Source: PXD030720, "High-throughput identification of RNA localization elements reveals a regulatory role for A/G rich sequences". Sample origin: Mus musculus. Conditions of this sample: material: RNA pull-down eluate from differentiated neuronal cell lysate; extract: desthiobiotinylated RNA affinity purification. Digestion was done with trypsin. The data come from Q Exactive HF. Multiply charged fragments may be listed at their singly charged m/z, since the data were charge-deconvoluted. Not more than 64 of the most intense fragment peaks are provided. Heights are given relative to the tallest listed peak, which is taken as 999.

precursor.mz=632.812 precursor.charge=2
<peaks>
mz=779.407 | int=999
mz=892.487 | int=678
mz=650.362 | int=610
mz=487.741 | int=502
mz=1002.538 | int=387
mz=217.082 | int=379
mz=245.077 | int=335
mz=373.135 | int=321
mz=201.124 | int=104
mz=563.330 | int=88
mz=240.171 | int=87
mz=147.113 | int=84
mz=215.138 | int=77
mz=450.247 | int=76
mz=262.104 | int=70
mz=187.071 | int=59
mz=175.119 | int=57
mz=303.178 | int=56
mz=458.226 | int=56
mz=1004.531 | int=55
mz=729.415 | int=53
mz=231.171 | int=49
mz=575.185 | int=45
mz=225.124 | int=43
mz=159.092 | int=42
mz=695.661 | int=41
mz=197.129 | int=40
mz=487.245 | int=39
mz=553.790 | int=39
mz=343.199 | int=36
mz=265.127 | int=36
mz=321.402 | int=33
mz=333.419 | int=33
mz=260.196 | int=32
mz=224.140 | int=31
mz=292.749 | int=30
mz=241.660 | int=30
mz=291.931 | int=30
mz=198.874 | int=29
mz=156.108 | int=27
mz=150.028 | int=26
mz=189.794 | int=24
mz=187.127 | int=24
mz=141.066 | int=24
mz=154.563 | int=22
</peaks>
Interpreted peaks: 175.119 y1 +R, 303.178 y2 +Q, 450.247 y3 +F, 563.330 y4 +L, 650.362 y5 +S, 779.407 y6 +E, 892.487 y7 +L, 245.077 b2 +DE, 373.135 b3 +Q, 1002.538 y8-H2O, 217.082 a2, 201.124 int(SL), 458.226 int(QLES)
Possible peptides:
1. DEQLESLFQR 0.99
Modifications: none | Calculated monoisotopic mass: 1263.6095 Da | Explained intensity: 70% | Backbone bonds with an ion: 8 of 9 | Protein match: Eukaryotic translation initiation factor 2 subunit 1 (Eif2s1, Q6ZWX6) | Species: Mus musculus | Measured neutral mass: 1263.609 Da | Order not fixed by the main ion series: D1-E2